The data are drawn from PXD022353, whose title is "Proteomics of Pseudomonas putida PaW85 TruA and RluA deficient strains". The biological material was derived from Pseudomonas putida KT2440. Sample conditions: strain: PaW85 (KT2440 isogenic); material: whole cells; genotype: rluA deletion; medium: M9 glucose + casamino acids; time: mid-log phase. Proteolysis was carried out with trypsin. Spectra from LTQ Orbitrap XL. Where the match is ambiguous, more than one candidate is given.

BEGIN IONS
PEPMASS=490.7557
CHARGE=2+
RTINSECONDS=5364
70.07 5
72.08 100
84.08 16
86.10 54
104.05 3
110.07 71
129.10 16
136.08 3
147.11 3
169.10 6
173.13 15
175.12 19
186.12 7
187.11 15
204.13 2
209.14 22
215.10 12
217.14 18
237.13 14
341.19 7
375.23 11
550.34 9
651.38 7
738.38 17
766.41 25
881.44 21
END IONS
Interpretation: VDDTYVLR 0.99
Theoretical neutral mass: 979.4975 Da; Explained intensity: 53%; Organism: Pseudomonas putida; Neutral mass: 979.497 Da; Residues whose order the peaks leave open: Y5-L7
Peaks accounted for: 175.12 = y1; 550.34 = y4; 651.38 = y5; 766.41 = y6; 881.44 = y7; 215.10 = b2; 187.11 = a2; 72.08 = immonium V; 86.10 = immonium L/I; 136.08 = immonium Y